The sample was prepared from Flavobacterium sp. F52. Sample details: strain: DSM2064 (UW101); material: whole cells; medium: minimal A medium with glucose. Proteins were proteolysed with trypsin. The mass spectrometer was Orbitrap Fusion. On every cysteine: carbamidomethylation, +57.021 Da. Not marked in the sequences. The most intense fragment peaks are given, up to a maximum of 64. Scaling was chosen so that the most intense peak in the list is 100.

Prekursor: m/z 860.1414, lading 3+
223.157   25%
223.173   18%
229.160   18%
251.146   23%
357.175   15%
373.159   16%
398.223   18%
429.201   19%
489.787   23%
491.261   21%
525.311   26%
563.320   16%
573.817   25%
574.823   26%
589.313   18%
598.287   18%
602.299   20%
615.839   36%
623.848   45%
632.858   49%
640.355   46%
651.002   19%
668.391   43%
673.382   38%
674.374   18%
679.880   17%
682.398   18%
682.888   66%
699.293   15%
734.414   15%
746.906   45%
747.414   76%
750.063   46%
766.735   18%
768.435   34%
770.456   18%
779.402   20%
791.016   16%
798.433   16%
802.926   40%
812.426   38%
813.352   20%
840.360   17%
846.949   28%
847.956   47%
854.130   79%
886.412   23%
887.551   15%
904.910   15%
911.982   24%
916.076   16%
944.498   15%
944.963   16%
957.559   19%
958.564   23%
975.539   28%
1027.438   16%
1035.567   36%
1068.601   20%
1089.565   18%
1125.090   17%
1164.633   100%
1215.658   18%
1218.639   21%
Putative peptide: HIFIEKPIANTVEEAEEIIALAK
Confidence in the match: 99%
Modifications: none; Molecular formula: C118H192N28O36; Precursor error: -1.2 ppm; Explained intensity: 45%; Bonds covered: 11 of 22; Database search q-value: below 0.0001; Measured neutral mass: 2577.402 Da; Order not fixed by the main ion series: H1-I2, I4-E5, P7-I8, N10-T11, E16-K23
Annotation:
223.157 → a2
251.146 → b2
398.223 → b3
489.787 → b8^2
525.311 → b9^2
573.817 → b10-NH3^2
623.848 → b11-H2O^2
632.858 → b11^2
640.355 → b5
673.382 → b12-H2O^2
682.398 → b12^2
746.906 → b13^2
747.414 → b13^2+i
768.435 → b6
802.926 → b14-NH3^2
846.949 → b15^2
854.130 → precursor-H2O^3
957.559 → y9
1068.601 → y10-H2O
1164.633 → y21^2
1215.658 → y11